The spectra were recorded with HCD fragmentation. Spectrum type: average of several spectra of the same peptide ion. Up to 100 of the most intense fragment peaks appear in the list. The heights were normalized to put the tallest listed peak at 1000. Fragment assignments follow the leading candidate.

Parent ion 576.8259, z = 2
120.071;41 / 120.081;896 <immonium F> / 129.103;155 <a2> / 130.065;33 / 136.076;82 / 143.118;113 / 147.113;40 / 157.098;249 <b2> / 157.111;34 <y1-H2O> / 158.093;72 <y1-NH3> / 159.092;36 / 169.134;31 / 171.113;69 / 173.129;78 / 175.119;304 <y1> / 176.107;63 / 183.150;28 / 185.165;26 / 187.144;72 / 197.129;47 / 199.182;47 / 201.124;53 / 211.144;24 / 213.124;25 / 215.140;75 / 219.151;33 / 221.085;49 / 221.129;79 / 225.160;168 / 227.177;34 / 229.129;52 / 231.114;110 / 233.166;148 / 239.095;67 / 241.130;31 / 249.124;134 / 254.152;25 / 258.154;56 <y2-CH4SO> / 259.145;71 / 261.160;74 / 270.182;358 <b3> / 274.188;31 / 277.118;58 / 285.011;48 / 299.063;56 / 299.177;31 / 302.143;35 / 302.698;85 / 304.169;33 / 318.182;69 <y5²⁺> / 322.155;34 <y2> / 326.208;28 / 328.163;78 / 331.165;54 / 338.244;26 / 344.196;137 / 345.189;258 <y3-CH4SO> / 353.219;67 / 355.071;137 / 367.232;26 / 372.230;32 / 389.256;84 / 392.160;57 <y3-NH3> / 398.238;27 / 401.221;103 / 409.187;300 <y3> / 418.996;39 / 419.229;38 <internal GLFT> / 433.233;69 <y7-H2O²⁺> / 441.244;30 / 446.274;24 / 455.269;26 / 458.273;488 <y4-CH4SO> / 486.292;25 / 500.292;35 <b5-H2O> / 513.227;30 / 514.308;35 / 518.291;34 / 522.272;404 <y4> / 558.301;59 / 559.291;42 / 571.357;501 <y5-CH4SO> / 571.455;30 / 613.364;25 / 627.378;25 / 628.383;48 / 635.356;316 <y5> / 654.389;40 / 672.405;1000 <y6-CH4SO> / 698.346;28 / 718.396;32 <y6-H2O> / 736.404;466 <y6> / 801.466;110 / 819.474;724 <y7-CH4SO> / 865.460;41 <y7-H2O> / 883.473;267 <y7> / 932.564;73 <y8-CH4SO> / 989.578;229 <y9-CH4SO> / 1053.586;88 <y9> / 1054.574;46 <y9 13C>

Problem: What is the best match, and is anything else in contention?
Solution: VGLFTLISM[+15.9949]R
Estimated confidence: 0.99

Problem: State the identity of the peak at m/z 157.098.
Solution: m/z 157.098 = b2; the first 2 residues (VG), charge 1+.